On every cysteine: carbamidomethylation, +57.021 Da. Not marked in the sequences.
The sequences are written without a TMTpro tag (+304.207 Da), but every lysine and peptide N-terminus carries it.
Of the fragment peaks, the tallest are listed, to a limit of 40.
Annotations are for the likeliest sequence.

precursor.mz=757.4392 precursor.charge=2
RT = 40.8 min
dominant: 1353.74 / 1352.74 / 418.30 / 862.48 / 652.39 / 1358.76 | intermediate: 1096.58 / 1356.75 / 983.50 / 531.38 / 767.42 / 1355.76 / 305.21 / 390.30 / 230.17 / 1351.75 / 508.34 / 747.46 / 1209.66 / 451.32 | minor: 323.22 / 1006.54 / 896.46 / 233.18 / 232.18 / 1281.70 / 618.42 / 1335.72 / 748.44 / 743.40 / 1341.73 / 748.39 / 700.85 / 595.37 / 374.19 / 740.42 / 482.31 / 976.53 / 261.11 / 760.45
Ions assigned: y1 +K 451.32; y2 +G 508.34; y3 +S 595.37; y4 +G 652.39; y5 +D 767.42; y6 +E 896.46; y7 +S 983.50; y8 +L 1096.58; b1 +L 418.30; b2 +L 531.38; b3 +S 618.42; b4 +E 747.46; b5 +D 862.48; b7 +GS 1006.54; a1 390.30; precursor-H2O++ 748.44; intact tag 305.21
Call: LLSEDGSGK (prob. 99%)
Modified residues: only the fixed ones
Molecular formula: C53[13C]14H114N12[15N]4O22
Theoretical neutral mass: 1512.8645 Da
Error: -0.4 ppm
Protein: Hexokinase-1 (Hk1, P17710)
Specificity: one end was not made by the enzyme
Order not shown by the fragments: none

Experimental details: Biological source: Mus musculus. The protease here was trypsin. How were the ions fragmented? By HCD.